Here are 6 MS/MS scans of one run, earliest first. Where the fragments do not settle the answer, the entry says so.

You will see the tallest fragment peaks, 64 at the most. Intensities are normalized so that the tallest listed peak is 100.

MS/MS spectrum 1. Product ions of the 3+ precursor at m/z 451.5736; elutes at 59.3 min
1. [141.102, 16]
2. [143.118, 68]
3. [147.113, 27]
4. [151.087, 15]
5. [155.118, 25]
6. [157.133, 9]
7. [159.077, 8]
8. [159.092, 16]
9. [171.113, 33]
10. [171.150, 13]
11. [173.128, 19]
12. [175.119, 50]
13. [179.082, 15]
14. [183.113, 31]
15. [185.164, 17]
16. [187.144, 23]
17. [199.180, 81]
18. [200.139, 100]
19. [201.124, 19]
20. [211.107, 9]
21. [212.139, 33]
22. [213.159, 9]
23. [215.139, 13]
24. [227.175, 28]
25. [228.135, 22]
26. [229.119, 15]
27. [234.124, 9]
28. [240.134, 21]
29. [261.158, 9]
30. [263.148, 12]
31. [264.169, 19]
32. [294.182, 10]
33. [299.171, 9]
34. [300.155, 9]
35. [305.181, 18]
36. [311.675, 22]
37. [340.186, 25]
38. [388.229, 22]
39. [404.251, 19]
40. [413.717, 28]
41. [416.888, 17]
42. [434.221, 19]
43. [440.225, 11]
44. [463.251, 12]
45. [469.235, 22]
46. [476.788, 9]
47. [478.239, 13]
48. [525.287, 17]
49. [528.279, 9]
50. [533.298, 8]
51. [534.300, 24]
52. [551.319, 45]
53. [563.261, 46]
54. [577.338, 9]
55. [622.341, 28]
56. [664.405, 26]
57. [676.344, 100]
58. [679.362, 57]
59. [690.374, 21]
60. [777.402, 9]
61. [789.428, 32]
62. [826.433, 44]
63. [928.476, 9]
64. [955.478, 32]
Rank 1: NLAVEFGPHNVR (prob. 0.99)
Ions assigned: a2 200.139; y6 679.362; y1 175.119; y7 826.433; y8 955.478; y5 622.341; y7++ 413.717; y6++ 340.186; b2 228.135; y8-H2O++ 469.235; y5++ 311.675; y3 388.229; y4 525.287; y8++ 478.239; y4++ 263.148; int AVE 300.155; b3 299.171; b2-NH3 211.107

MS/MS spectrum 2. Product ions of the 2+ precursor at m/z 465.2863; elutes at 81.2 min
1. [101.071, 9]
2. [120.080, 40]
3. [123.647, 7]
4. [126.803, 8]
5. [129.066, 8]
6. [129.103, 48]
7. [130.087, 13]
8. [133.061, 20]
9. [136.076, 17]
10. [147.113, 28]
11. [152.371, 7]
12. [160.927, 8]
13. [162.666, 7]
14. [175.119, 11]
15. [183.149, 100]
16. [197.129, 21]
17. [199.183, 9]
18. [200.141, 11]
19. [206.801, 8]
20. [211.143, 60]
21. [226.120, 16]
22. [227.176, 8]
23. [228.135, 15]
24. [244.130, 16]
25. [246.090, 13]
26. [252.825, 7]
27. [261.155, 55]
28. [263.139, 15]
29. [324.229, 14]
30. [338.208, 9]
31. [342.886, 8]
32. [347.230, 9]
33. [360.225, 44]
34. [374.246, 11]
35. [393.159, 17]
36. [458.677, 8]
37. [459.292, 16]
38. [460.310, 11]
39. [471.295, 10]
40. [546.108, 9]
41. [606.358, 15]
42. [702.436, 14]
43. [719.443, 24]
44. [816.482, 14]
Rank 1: INIELSIK (prob. 0.90)
Ions assigned: y1-H2O 129.103; y1 147.113; b2 228.135; y6 702.436; y7 816.482; y1-NH3 130.087; a2 200.141; y4 460.310; y3 347.230

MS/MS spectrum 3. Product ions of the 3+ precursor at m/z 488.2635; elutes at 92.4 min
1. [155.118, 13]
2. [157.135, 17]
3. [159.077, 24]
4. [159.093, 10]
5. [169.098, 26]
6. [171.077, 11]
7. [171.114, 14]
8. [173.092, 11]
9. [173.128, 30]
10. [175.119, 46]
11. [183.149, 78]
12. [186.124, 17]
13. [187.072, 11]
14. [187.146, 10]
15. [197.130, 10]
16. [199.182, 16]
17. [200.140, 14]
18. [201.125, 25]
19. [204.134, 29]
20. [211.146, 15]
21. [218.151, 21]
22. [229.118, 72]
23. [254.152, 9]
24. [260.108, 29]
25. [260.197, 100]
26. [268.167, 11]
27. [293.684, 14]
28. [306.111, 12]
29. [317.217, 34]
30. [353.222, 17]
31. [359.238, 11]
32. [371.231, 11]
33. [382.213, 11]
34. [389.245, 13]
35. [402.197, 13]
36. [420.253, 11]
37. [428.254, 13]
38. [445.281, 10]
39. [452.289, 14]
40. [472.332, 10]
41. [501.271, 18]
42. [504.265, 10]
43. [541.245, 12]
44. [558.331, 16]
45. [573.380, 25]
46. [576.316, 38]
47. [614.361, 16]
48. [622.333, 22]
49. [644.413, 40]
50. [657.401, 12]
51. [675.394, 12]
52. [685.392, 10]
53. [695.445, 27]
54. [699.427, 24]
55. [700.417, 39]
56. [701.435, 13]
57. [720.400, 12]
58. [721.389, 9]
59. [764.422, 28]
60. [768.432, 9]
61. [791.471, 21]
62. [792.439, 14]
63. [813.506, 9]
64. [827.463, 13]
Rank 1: LGANAMLAVSM[+15.9949]AVAK (prob. 0.90)
Ions assigned: y3 317.217; y2-NH3 201.125; y6 622.333; y2 218.151; y6-CH4SO 558.331; b2 171.114; y2-H2O 200.140; y8 792.439; b6-NH3 541.245; y7-CH4SO 657.401; y4-NH3 371.231; y7 721.389
Likely co-fragmented peptide: TGKDVLATVMQIGK (3+, m/z 487.61): b2 159.077; y2 204.134; b4 402.197; y4 445.281; b5 501.271; y6 675.394; b7 685.392

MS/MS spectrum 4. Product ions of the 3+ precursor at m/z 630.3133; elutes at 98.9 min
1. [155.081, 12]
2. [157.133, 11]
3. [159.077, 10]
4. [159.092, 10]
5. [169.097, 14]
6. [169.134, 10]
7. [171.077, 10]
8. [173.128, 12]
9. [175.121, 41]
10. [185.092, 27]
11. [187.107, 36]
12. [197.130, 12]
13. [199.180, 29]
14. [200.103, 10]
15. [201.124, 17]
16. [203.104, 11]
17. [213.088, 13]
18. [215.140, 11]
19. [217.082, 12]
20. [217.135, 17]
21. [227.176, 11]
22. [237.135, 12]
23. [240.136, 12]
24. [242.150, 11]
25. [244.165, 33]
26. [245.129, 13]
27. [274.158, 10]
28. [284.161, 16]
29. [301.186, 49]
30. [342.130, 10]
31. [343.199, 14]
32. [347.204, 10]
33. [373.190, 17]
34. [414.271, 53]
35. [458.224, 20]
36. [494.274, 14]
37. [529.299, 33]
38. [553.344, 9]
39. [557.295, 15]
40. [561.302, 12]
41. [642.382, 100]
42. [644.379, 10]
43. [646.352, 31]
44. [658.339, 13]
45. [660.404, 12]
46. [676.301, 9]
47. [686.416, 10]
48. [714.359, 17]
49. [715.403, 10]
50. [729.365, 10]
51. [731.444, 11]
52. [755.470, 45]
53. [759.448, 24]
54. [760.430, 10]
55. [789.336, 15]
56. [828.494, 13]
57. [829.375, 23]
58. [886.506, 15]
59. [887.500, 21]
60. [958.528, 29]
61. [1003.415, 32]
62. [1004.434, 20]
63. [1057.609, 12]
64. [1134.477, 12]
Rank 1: DVKDVTDDDMILDIGPK (prob. 0.99)
Ions assigned: y6 642.382; y4 414.271; y3 301.186; y7 755.470; a2 187.107; y2 244.165; y5 529.299; b9 1003.415; int IL-CO 199.180; b4 458.224; int MI-CO 217.135; int VT 201.124; y3-NH3 284.161; b5 557.295; y8 886.506; b3 343.199; int MI 245.129; b6 658.339; b10 1134.477; int GP 155.081; int VT-CO 173.128; int TD 217.082; int IL 227.176

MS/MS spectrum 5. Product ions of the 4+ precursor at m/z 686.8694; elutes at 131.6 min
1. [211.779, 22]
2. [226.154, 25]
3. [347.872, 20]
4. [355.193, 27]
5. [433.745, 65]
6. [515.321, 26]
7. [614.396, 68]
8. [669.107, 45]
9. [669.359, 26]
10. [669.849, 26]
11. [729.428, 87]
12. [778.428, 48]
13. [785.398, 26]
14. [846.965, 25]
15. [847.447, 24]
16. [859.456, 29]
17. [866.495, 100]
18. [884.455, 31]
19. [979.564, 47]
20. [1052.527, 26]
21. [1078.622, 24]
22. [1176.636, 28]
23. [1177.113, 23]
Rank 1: APPKEMIDAVHSYGGIVLHDVINIR (prob. 0.90)
Ions assigned: y7 866.495; y6 729.428; y5 614.396; y7++ 433.745; y14++ 778.428; y8 979.564; y24++++ 669.107; y23+++ 859.456; int PKE 355.193; y4 515.321; b10 1052.527; y24++++ isotope 669.359; y15++ 846.965; int PK 226.154; y9 1078.622

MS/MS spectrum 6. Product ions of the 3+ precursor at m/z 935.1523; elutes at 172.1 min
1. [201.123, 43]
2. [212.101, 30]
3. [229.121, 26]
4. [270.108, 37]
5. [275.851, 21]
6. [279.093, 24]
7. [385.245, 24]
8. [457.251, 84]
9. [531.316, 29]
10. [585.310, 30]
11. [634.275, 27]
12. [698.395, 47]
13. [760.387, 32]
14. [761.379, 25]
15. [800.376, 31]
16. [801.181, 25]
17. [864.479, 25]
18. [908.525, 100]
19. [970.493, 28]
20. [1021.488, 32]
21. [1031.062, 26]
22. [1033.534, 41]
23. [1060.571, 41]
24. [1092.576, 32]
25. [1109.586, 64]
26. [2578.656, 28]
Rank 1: SAPDGYTLLFNMTALVSNPILQPNAR (prob. 0.60) or something else (prob. 0.40)
Ions assigned: y8 908.525; y4 457.251; y10 1109.586; y6 698.395; int PDG 270.108; y10-NH3 1092.576; y5 585.310; int TALV 385.245

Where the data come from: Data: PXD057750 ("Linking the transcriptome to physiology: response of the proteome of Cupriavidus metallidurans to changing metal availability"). Source species: Cupriavidus metallidurans CH34. Experimental condition: medium: Tris-buffered mineral salt medium with sodium gluconate. Enzyme used for proteolysis: trypsin. Fragmentation: HCD; instrument: Orbitrap Exploris 480.